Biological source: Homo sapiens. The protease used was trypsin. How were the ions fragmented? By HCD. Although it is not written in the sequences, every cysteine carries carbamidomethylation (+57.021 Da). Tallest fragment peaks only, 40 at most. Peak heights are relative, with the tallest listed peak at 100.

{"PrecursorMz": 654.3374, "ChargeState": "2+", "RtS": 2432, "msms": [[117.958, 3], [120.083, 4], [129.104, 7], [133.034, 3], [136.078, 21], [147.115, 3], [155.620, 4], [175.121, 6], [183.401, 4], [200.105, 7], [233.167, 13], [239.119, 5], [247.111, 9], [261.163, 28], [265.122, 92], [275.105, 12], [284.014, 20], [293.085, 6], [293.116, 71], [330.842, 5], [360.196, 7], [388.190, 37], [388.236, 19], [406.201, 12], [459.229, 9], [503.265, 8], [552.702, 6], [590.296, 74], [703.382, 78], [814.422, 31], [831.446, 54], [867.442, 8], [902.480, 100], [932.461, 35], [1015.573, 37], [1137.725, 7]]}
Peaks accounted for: 175.12: y1 | 388.24: y3 | 503.27: y4 | 590.30: y5 | 703.38: y6 | 831.45: y7 | 902.48: y8 | 1015.57: y9 | 293.12: b2 | 406.20: b3 | 814.42: y7-NH3 | 275.11: b2-H2O | 388.19: b3-H2O | 459.23: b4-H2O | 265.12: a2 | 200.11: AQ internal | 136.08: Imm-Y
Candidate peptides:
1. EYLAQLSN(deam)NVR (prob. 0.98)
Chemical formula: C56H90N16O20
Error: +6.5 ppm
Matched intensity: 79%
Cleavages seen: 8 of 10
Source protein: Divergent protein kinase domain 2A (DIPK2A, Q8NDZ4)
Position in protein: 420-430
Neutral mass: 1306.660 Da
Order not fixed by the main ion series: E1-Y2, N9-V10